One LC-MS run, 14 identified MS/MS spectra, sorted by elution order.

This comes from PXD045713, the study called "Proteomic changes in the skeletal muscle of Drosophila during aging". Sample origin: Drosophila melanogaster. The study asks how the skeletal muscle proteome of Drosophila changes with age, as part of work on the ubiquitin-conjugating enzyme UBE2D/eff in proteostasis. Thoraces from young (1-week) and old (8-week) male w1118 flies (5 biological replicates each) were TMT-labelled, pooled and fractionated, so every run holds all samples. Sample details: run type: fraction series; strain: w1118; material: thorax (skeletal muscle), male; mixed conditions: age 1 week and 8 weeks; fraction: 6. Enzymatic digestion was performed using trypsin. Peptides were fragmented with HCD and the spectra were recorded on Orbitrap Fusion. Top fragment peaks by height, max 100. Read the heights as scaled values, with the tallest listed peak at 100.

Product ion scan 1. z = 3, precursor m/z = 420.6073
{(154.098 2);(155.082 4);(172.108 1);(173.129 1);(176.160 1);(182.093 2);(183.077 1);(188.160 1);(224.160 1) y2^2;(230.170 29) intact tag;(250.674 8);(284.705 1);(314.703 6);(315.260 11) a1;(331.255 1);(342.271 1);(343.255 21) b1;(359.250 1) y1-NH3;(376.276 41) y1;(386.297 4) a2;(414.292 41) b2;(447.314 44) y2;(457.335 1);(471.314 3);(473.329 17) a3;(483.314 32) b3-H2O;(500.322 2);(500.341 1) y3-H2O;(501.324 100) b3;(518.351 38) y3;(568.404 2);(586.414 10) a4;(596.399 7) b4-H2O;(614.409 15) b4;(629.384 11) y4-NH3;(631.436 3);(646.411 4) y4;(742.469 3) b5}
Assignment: [TMT6plex]-IASIQAAK[TMT6plex]
Conf.: firm
Molecular formula: C51[13C]8H104N12[15N]2O15
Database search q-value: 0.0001

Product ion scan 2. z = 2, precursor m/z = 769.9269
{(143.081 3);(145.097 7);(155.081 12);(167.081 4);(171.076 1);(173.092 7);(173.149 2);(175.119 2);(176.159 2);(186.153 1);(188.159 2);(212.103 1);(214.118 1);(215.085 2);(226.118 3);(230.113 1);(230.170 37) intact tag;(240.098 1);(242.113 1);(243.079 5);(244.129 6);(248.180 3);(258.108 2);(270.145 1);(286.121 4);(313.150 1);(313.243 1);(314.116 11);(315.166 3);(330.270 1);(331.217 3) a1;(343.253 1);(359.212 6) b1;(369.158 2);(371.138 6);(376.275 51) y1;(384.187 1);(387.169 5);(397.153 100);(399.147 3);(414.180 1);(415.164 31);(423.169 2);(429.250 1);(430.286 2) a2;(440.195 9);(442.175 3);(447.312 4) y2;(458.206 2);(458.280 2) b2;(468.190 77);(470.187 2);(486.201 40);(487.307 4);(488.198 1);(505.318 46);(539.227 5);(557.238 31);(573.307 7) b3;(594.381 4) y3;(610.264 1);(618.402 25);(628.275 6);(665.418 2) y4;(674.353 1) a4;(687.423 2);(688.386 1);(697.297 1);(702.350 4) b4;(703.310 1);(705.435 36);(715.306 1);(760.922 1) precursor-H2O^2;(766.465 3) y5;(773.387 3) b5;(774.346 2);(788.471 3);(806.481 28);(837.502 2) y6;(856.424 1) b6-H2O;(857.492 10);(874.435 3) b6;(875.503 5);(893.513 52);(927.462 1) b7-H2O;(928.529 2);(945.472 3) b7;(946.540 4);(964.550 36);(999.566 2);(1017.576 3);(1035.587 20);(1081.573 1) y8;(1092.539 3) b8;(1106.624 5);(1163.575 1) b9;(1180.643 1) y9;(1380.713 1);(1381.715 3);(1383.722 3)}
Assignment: [TMT6plex]-EVDEATAFAK[TMT6plex]
Conf.: good
Molecular formula: C63[13C]8H113N13[15N]2O22
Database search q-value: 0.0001

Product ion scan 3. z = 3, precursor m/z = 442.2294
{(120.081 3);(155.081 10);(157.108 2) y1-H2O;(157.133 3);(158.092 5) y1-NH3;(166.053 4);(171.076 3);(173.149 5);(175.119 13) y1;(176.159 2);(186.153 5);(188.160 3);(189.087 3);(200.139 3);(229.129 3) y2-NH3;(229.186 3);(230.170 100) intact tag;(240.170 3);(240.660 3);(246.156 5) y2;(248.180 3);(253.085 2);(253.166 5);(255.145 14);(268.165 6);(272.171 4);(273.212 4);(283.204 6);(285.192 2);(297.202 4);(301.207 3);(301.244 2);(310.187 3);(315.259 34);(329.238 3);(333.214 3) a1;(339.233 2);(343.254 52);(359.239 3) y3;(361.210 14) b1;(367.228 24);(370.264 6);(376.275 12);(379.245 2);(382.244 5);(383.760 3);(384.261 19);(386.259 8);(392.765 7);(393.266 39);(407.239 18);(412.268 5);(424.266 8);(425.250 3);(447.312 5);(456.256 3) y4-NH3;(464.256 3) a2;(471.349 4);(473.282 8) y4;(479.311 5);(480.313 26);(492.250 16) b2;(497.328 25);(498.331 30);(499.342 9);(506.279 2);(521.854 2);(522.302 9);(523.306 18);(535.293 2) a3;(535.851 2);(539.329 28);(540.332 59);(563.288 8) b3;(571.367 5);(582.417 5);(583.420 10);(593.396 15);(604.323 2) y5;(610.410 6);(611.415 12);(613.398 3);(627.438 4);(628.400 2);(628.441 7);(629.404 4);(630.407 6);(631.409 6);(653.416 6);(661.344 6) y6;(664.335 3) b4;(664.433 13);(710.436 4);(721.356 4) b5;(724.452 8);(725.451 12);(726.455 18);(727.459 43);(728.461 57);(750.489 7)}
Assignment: [TMT6plex]-MMATGMNIAR
Conf.: good
Molecular formula: C51[13C]4H98N15[15N]O15S3
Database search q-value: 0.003

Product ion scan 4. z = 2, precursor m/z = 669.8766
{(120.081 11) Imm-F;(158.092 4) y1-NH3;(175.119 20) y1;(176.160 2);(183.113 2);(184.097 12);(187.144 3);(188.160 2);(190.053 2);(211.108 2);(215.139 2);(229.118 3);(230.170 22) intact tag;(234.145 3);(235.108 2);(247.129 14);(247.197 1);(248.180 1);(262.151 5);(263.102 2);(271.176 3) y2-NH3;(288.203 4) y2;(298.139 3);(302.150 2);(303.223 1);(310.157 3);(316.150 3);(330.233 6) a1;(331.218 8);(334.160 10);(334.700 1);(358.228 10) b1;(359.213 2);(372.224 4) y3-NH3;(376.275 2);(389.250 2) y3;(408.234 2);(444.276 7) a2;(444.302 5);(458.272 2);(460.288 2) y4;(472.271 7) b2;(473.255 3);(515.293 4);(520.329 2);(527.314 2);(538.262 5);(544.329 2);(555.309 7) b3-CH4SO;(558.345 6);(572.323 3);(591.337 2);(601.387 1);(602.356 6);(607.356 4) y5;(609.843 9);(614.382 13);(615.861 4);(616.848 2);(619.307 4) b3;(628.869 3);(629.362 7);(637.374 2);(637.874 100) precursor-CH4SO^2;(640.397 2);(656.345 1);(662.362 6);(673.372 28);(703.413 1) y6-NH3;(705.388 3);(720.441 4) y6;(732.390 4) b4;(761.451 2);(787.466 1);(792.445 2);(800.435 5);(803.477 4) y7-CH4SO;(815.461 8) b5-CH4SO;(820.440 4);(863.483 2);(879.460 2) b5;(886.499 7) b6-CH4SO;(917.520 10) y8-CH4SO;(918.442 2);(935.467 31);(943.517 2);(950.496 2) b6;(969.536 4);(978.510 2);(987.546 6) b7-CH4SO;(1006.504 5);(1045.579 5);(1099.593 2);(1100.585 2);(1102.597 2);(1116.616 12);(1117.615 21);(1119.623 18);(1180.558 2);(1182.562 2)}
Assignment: [TMT6plex]-QNM[Oxidation]IFATIR
Conf.: firm
Molecular formula: C56[13C]4H100N15[15N]O16S
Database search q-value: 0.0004

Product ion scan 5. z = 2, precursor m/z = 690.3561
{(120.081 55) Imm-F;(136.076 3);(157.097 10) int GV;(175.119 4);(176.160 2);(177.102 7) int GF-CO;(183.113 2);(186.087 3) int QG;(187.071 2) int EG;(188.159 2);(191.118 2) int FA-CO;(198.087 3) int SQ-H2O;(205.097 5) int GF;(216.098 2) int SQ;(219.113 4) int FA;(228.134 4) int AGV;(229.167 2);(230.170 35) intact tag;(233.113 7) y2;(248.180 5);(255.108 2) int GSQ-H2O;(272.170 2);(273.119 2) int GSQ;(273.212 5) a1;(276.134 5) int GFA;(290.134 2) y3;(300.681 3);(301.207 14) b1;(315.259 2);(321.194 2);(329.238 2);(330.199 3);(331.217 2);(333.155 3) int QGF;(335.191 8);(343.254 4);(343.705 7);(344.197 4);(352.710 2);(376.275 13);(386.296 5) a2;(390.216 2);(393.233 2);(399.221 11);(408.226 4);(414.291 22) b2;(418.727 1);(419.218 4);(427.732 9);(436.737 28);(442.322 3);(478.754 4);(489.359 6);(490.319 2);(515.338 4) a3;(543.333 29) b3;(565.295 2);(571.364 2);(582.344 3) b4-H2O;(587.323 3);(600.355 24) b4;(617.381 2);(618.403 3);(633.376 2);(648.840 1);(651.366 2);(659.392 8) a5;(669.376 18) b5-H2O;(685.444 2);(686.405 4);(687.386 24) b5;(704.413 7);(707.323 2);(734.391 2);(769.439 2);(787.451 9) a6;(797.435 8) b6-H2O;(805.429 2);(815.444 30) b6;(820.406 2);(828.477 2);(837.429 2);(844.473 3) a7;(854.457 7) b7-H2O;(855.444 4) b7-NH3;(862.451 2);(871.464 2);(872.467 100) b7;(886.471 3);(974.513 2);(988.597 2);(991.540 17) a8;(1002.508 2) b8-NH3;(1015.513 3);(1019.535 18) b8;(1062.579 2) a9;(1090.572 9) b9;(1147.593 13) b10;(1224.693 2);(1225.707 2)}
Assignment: [TMT6plex]-AIEGSQGFAGVD
Conf.: firm
Molecular formula: C57[13C]4H95N14[15N]O21
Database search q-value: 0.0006

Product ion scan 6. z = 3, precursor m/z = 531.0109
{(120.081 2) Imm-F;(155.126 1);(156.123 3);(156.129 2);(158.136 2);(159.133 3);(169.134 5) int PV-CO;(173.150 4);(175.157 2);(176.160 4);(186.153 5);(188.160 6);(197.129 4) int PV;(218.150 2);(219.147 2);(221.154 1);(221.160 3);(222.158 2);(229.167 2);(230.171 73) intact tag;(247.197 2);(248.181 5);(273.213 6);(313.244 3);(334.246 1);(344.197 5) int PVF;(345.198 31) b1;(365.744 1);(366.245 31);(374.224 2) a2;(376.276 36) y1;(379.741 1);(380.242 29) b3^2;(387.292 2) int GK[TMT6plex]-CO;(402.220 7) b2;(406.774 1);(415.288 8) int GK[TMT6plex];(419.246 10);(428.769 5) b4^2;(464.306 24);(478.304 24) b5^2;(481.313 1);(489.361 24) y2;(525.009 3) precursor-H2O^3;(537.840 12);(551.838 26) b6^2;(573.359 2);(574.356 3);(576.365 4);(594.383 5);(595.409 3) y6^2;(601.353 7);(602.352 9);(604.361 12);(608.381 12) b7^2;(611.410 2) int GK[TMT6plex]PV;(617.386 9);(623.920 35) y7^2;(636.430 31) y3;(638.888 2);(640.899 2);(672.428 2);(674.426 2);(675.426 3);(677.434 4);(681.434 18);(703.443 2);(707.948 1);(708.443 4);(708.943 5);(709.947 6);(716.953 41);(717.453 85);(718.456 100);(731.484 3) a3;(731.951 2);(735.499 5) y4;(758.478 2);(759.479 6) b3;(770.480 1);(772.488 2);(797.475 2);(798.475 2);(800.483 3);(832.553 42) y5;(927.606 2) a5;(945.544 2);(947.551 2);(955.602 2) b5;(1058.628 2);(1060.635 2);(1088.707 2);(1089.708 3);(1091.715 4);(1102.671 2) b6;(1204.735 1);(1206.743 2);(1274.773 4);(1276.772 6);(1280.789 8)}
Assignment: [TMT6plex]-DGK[TMT6plex]PVFLK[TMT6plex]
Conf.: firm
Molecular formula: C67[13C]12H130N13[15N]3O17
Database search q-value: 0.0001

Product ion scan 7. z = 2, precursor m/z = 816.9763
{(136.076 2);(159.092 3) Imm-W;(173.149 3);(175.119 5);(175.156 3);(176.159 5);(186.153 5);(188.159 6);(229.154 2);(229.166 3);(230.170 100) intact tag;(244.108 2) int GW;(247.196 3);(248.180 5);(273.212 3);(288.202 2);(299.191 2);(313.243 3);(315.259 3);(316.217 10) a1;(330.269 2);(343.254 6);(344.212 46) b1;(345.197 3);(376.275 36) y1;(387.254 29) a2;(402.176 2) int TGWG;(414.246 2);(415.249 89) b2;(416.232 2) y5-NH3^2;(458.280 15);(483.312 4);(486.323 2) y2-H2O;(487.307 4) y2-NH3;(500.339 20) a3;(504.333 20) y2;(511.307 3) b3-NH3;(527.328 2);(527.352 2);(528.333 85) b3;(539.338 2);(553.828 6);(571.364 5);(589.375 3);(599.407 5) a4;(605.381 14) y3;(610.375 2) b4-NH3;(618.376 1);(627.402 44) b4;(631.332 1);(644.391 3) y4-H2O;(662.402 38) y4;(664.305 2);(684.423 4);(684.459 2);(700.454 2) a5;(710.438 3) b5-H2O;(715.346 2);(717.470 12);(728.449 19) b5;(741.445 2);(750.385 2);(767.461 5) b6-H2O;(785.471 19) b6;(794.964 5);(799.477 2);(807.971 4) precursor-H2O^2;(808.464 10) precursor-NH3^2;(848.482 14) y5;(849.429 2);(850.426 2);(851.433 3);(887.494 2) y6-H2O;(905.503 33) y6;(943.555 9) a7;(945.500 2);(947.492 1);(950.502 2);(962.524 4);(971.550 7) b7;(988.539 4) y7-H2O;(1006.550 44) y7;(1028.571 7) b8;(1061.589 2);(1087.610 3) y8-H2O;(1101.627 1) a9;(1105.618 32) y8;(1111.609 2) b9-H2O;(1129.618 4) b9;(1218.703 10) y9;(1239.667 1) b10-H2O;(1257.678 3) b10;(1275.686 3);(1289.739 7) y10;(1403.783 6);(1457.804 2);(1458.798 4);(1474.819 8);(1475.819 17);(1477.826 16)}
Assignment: [TMT6plex]-NAIVTGWGTQK[TMT6plex]
Conf.: firm
Molecular formula: C68[13C]8H123N17[15N]2O20
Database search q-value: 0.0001

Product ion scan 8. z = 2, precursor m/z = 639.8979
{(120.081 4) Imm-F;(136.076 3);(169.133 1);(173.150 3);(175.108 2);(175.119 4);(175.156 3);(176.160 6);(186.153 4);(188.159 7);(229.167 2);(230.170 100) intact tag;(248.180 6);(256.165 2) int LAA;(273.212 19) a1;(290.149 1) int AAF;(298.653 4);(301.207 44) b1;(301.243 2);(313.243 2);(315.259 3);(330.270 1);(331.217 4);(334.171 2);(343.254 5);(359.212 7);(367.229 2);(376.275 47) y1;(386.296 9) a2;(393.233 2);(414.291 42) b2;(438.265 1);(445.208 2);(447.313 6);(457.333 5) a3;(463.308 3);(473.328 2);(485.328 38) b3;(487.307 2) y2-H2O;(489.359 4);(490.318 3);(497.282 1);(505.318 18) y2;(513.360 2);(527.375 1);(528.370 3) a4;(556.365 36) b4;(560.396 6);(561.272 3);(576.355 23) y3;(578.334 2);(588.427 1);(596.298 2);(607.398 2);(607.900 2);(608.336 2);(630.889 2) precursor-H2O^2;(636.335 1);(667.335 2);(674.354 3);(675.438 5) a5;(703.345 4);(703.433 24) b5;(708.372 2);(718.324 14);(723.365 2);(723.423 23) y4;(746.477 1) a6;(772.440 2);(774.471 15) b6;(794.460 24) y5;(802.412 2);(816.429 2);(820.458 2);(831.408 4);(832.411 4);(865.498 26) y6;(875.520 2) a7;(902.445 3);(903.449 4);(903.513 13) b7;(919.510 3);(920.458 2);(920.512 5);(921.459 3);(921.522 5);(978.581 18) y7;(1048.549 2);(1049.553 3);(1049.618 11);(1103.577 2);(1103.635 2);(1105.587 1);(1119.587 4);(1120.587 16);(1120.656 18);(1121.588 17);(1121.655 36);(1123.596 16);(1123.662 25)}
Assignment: [TMT6plex]-ALAAFAEK[TMT6plex]
Conf.: good
Molecular formula: C54[13C]8H101N11[15N]2O15
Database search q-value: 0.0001

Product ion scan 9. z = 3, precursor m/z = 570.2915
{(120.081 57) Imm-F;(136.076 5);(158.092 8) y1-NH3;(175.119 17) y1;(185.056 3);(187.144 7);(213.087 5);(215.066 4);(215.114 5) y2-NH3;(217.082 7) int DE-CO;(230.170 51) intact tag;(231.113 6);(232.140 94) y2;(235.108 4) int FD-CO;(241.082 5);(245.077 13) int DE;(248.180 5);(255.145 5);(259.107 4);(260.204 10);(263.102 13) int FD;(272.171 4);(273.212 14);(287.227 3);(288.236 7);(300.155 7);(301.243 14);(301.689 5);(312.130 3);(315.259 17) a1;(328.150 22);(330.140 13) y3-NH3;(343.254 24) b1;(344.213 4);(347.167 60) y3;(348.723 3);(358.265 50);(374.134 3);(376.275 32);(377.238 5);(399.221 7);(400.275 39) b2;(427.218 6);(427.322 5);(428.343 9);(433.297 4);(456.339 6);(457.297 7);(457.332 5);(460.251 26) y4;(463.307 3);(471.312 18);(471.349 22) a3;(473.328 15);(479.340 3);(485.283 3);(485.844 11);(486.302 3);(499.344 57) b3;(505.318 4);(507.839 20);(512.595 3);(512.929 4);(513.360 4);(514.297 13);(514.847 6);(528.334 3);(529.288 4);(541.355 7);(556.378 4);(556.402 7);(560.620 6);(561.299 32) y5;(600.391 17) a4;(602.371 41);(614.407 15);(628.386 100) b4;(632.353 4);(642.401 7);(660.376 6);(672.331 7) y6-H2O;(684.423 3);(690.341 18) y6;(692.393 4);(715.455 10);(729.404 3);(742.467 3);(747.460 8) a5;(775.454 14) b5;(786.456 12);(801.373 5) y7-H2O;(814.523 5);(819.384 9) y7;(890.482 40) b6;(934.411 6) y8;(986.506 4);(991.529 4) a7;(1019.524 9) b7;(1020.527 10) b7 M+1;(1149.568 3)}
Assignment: [TMT6plex]-LGVEFDEETLDGR
Conf.: firm
Molecular formula: C71[13C]4H118N17[15N]O27
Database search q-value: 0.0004

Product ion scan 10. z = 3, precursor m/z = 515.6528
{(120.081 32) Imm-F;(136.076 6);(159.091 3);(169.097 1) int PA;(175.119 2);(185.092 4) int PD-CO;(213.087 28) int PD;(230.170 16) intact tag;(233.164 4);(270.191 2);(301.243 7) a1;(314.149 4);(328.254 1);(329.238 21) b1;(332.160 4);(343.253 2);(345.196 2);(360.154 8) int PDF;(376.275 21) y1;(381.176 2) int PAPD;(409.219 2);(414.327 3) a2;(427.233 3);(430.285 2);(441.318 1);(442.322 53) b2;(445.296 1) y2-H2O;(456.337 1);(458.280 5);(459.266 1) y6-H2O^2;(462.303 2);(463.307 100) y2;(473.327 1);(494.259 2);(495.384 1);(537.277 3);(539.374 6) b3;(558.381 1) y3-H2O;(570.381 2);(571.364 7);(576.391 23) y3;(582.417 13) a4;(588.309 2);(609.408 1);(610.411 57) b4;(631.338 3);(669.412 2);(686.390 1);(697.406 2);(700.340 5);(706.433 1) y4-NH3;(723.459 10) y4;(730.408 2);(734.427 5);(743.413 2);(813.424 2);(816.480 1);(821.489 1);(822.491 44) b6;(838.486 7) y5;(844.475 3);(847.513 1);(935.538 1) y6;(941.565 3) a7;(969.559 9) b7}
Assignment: [TMT6plex]-VLPAPDFISK[TMT6plex]
Conf.: firm
Molecular formula: C68[13C]8H123N13[15N]2O18
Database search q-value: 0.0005

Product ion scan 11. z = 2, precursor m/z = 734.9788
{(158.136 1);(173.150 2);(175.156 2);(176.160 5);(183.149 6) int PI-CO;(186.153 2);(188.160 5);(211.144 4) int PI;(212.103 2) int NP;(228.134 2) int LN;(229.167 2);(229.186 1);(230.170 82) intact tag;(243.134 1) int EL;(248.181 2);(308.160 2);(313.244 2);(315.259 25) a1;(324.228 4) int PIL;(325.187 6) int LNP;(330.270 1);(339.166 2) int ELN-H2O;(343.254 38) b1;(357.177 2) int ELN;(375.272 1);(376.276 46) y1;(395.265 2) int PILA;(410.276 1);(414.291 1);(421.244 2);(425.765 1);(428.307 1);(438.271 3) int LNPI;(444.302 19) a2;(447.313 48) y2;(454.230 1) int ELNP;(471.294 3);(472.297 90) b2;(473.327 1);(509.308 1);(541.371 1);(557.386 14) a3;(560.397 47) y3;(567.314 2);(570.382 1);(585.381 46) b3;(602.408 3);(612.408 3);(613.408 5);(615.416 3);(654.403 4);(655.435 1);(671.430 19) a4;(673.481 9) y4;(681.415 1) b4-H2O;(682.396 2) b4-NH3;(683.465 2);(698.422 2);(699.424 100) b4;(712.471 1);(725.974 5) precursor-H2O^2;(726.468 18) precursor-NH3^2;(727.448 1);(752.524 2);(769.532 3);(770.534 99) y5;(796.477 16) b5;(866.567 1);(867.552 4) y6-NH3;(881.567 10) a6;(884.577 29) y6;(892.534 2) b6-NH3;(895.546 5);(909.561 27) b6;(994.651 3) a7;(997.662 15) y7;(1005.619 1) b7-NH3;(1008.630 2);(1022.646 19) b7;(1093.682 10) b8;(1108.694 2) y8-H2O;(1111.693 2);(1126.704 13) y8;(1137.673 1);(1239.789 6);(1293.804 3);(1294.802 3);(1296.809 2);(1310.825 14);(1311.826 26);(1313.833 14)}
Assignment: [TMT6plex]-LELNPILAK[TMT6plex]
Conf.: firm
Molecular formula: C63[13C]8H123N13[15N]2O17
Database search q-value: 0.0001

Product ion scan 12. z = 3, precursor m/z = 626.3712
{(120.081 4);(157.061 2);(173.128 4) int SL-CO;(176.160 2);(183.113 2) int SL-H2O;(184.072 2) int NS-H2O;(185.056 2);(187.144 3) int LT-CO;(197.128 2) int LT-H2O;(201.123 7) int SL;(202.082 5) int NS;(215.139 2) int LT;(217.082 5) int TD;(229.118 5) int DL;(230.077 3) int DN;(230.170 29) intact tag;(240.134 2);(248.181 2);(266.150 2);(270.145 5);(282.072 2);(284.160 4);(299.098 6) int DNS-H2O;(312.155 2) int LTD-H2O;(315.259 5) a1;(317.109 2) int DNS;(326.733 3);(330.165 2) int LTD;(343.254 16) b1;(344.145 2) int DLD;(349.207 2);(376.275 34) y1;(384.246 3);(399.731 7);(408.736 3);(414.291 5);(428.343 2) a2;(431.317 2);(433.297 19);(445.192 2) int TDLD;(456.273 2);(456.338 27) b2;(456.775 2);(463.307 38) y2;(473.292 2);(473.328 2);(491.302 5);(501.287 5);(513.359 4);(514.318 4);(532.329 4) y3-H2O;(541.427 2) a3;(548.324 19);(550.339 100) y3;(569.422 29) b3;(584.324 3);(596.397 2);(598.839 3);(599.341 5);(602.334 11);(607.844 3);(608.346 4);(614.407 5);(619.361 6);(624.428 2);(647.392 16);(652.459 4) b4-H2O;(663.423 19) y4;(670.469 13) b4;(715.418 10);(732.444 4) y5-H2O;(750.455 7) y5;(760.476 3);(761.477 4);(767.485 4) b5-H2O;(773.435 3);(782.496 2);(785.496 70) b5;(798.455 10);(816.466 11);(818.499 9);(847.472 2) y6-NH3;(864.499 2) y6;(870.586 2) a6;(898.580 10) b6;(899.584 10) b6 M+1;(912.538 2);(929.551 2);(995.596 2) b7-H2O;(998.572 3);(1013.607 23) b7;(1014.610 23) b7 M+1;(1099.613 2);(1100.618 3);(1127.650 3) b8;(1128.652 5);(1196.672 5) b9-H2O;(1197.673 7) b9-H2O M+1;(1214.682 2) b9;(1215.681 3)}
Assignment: [TMT6plex]-LLLTDLDNSLSSK[TMT6plex]
Conf.: firm
Molecular formula: C77[13C]8H147N17[15N]2O27
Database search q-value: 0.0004
Further peaks fit a co-eluting peptide: [TMT6plex]-AIVTFGLSELQDK[TMT6plex], charge 3, m/z 627.04; its peaks: b2 (414.291) | y2 (491.302) | b3 (513.359) | b4 (614.407) | y3 (619.361) | b5 (761.477) | b6 (818.499)

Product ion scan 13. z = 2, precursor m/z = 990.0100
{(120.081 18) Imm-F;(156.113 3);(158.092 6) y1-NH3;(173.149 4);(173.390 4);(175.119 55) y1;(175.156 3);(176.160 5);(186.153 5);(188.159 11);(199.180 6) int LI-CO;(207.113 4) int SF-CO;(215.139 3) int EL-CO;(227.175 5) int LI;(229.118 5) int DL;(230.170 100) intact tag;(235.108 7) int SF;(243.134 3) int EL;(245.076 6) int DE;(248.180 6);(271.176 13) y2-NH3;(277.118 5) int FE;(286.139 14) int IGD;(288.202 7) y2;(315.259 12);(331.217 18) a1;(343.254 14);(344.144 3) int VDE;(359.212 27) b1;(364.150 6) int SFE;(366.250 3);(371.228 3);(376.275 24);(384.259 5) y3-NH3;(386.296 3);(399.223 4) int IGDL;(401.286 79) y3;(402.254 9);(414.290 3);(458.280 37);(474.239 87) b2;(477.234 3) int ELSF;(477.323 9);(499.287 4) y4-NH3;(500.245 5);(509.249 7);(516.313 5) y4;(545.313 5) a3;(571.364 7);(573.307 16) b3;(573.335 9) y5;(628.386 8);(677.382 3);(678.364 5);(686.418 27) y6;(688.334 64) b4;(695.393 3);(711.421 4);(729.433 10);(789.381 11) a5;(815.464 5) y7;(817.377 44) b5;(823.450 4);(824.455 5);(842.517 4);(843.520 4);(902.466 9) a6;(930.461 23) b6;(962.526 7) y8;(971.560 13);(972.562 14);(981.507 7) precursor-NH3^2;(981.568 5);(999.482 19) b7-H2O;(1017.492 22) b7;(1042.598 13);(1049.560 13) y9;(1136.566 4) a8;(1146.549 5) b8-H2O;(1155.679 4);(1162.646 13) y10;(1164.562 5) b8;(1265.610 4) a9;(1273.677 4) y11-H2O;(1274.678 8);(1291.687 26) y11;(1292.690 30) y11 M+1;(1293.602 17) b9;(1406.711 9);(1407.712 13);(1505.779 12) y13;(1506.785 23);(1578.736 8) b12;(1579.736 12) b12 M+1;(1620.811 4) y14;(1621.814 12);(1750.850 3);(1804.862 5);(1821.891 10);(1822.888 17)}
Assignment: [TMT6plex]-EDVDELSFEIGDLIR
Conf.: firm
Molecular formula: C84[13C]4H140N19[15N]O31
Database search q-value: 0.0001

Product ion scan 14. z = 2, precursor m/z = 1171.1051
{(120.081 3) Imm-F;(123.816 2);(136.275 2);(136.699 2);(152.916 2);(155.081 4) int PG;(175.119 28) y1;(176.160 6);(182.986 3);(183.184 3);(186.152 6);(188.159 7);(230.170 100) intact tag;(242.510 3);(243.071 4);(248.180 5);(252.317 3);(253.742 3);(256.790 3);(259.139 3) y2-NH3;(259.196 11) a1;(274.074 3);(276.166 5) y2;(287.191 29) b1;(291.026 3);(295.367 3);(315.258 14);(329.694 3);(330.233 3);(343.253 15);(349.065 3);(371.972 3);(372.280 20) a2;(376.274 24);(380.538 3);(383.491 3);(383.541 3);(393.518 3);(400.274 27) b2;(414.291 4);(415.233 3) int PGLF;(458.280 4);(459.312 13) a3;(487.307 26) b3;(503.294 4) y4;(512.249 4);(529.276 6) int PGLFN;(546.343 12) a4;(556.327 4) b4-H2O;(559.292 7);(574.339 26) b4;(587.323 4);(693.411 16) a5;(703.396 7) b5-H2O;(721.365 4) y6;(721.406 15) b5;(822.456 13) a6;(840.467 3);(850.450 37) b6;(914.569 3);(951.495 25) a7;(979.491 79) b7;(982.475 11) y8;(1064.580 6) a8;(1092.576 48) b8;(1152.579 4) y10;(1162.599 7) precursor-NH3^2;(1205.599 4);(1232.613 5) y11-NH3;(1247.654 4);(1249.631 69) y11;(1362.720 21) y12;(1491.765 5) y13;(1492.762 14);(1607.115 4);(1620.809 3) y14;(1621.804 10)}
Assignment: [TMT6plex]-GLSSFEELPGLFNMSNITR
Conf.: firm
Molecular formula: C101[13C]4H166N25[15N]O32S
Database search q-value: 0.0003